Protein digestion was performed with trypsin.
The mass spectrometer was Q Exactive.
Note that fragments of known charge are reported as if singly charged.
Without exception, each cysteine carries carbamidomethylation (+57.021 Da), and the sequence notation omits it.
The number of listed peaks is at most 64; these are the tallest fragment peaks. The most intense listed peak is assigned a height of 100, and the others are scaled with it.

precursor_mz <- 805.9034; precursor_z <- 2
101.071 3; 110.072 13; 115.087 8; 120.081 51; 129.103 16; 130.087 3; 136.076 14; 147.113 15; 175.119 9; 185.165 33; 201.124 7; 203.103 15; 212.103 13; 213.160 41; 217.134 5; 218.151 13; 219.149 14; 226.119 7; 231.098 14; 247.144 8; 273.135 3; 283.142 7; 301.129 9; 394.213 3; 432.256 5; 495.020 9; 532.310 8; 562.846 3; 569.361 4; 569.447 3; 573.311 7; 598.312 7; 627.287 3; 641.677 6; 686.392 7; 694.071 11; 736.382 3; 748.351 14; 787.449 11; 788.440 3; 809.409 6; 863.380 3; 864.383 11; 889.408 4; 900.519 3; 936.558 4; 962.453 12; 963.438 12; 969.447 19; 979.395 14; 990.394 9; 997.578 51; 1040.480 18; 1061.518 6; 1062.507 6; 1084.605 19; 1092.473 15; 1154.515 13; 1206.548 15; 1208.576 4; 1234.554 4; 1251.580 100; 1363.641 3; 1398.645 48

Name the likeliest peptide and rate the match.
LVFPNACNYGGTVAK
How sure: 99%

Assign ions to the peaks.
- 1251.58: y12
- 120.08: imm F
- 1398.65: y13
- 213.16: b2
- 185.17: a2
- 969.45: y9
- 1040.48: y10
- 129.10: y1-H2O
- 147.11: y1
- 219.15: int. VF-CO
- 136.08: imm Y
- 212.10: int. PN
- 1154.52: y11
- 218.15: y2
- 532.31: y6
- 247.14: int. VF
- 201.12: y2-NH3
- 283.14: int. PNA
- 809.41: y8
- 1234.55: y12-NH3
- 130.09: y1-NH3

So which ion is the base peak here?
The ion y12 accounts for m/z 1251.580: the last 12 residues (PNACNYGGTVAK), charge 1+.

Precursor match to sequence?
The expected m/z is 805.9034, making the error 0.0 ppm.